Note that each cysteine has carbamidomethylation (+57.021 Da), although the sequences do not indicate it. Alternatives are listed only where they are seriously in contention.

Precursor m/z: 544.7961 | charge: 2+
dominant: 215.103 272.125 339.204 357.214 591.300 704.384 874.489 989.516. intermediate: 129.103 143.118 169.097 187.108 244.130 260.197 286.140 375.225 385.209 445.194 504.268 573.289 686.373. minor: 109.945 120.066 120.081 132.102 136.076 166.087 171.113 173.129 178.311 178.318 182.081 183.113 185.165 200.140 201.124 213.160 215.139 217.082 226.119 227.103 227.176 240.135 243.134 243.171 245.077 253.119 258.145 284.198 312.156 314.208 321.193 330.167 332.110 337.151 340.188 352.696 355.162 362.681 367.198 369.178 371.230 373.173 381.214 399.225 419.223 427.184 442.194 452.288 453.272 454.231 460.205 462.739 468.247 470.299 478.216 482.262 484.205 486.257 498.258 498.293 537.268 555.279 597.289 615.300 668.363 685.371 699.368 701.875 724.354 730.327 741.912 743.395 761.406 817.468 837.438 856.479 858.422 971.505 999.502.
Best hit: VDGILSEDKL
Probability: 0.99
Modifications: none
Backbone bonds with an ion: 9 of 9
Source protein: Napsin-A (NAPSA, O96009)
Protein positions: 146-155
Protein's organism: Homo sapiens
Termini: one end was not made by the enzyme
Matched peaks: y1 132.102, internal GI-CO 143.118, internal GI 171.113, internal LS-CO 173.129, internal LS-H2O 183.113, a2 187.108, internal LS 201.124, b2 215.103, internal SE 217.082, internal IL 227.176, y2-NH3 243.171, a3 244.130, internal ED 245.077, y2 260.197, b3 272.125, internal GIL 284.198, internal DGI 286.140, internal LSE-H2O 312.156, internal ILS 314.208, internal LSE 330.167, internal SED 332.110, y6(2+) 352.696, internal EDK-H2O 355.162, y3-H2O 357.214, b4-H2O 367.198, internal GILS 371.230, internal EDK 373.173, y3 375.225, b4 385.209, internal DGIL 399.225, internal LSED 445.194, internal SEDK 460.205, a5 470.299, y4-H2O 486.257, b5 498.293, y4 504.268, y5-H2O 573.289, y5 591.300, y6-H2O 686.373, y6 704.384, y7 817.468, y8-H2O 856.479, y8 874.489, y9-H2O 971.505, y9 989.516

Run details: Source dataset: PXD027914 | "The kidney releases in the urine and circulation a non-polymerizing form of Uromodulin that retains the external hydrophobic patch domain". The material is from Homo sapiens. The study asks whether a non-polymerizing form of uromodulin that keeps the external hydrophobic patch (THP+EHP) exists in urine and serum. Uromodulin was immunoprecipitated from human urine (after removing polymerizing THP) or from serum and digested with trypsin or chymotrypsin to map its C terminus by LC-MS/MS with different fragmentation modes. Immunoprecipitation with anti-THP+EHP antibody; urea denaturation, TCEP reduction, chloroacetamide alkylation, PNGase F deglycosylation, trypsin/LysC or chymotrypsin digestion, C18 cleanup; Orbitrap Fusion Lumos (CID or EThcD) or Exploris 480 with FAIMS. Conditions of this sample: method: Orbitrap Fusion Lumos, chymotrypsin digest, EThcD. Enzymatic digestion was performed using chymotrypsin. Fragmentation technique: HCD.